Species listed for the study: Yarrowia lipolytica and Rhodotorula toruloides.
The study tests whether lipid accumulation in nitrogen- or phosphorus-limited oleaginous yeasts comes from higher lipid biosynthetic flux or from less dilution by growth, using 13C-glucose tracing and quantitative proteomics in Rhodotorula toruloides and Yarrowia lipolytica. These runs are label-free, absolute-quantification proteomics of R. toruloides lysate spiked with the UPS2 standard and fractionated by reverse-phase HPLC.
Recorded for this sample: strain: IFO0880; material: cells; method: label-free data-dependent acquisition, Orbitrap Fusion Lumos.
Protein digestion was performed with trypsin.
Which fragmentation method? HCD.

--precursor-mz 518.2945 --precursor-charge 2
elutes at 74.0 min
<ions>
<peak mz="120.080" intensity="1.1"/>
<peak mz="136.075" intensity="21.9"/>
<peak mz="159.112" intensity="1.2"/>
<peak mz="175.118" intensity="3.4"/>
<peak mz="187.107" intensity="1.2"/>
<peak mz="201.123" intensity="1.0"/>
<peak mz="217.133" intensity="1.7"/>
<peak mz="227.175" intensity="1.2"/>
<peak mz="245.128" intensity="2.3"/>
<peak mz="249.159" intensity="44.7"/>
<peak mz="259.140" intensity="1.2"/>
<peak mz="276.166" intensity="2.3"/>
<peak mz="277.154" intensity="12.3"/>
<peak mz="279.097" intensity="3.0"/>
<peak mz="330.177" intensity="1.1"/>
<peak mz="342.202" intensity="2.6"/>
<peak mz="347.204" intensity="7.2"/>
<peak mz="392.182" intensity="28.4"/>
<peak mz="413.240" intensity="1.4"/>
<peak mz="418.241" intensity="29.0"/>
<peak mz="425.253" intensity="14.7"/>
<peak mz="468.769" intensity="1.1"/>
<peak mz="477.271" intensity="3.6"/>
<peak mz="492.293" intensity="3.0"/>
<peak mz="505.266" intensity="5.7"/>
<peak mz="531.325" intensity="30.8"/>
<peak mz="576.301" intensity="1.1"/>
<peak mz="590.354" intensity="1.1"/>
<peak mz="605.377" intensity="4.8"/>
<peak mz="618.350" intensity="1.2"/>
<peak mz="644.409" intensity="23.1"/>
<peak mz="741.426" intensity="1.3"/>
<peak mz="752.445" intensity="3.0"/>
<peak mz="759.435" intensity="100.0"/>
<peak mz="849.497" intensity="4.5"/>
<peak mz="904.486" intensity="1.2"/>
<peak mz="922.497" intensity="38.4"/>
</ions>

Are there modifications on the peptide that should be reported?
Negative.

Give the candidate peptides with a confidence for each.
IYDLLAATR, probability 0.99

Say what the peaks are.
175.118: y1 +R, 276.166: y2 +T, 347.204: y3 +A, 418.241: y4 +A, 531.325: y5 +L, 644.409: y6 +L, 759.435: y7 +D, 922.497: y8 +Y, 277.154: b2 +IY, 392.182: b3 +D, 505.266: b4 +L, 618.350: b5 +L, 330.177: y3-17, 741.426: y7-18, 904.486: y8-18, 249.159: a2, 477.271: a4, 590.354: a5, 227.175: internal-LL, 279.097: internal-YD, 342.202: internal-DLL, 413.240: internal-DLLA, 136.075: imm Y

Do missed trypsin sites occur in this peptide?
It has none.

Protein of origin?
BY PROTMAP: gi|472587108|gb|EMS24607.1| T-complex protein 1 subunit theta [Rhodosporidium toruloides NP11] gi|647394706|emb|CDR35939.1| RHTO0S01e10594g1_1 [Rhodosporidium toruloides] (FGENESH: predicted gene_2.419, A0A0K3C6U1, Rhodotorula toruloides), residues 507 to 515; number of other genes with the same peptide: 3.